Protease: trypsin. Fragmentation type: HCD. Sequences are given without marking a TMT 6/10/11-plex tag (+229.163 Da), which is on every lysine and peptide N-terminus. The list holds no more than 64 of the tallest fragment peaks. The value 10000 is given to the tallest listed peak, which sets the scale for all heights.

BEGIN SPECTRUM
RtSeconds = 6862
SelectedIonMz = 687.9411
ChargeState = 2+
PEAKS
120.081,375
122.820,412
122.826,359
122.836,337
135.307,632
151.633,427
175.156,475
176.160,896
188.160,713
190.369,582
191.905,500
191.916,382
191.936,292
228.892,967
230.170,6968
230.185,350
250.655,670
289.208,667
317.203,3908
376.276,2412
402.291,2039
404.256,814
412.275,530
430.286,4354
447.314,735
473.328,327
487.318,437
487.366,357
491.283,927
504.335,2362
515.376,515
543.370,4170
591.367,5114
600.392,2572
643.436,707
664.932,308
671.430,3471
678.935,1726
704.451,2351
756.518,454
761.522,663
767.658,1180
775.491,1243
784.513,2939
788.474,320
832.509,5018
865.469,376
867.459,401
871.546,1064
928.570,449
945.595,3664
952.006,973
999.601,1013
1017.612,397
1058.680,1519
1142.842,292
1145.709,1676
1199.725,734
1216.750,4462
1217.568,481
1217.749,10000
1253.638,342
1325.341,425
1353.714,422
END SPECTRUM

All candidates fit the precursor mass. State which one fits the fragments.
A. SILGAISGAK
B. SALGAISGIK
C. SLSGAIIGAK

Pick A, SILGAISGAK. The b and y ion matches total 18 for A, 4 for B and 10 for C.

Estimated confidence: 99%
Peak identities:
230.170: whole tag
591.367: y4
832.509: y7
430.286: b2
543.370: b3
317.203: b1
945.595: y8
671.430: b5
784.513: b6
600.392: b4
376.276: y1
504.335: y3
704.451: y5
402.291: a2
678.935: parent-H2O(2+)
1058.680: y9
775.491: y6
871.546: b7
999.601: b9
447.314: y2
643.436: a5
289.208: a1
412.275: b2-H2O
515.376: a3
756.518: a6
928.570: b8